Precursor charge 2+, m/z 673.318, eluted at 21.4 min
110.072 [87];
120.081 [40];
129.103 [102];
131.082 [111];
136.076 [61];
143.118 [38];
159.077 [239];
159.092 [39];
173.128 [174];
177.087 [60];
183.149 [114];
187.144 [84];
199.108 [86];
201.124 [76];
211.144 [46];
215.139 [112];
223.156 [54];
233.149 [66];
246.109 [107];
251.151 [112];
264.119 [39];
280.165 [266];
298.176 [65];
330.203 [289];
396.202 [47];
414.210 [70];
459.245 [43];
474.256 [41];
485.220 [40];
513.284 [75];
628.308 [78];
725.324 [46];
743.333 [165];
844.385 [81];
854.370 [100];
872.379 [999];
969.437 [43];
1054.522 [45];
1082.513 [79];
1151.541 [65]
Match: HLYVDDEPISAS
Confidence: 0.99
PTMs: none
Monoisotopic mass: 1344.6198 Da
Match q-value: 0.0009
Source protein: Malate synthase 1 (MLS1, P30952)
Residues: 187-198
Protein's organism: Saccharomyces cerevisiae
Precursor neutral mass: 1344.621 Da
Peptide ends: one end was not made by the enzyme
Explained peaks: {"immonium H": 110.072, "immonium Y": 136.076, "y2-H2O+": 159.077, "int(IS-CO)": 173.128, "y2+": 177.087, "int(PI-CO)": 183.149, "int(IS)": 201.124, "int(PI)": 211.144, "a2+": 223.156, "y3-H2O+": 246.109, "b2+": 251.151, "y3+": 264.119, "int(PIS-H2O)": 280.165, "int(PIS)": 298.176, "b3-H2O+": 396.202, "b3+": 414.210, "y5+": 474.256, "b8++": 485.220, "b4+": 513.284, "b5+": 628.308, "b6-H2O+": 725.324, "b6+": 743.333, "a7+": 844.385, "b7-H2O+": 854.370, "b7+": 872.379, "b8+": 969.437, "a9+": 1054.522, "b9+": 1082.513, "b10-H2O+": 1151.541}

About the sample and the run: Sampled organism(s): Saccharomyces cerevisiae. Experimental condition: material: affinity-purified protein complexes from cell lysate; medium: YPD rich medium; time: grown to OD600 1.0; extract: anti-FLAG or IgG bead affinity purification, on-bead trypsin digest. Proteins were digested with trypsin. These are HCD spectra acquired on Q Exactive HF.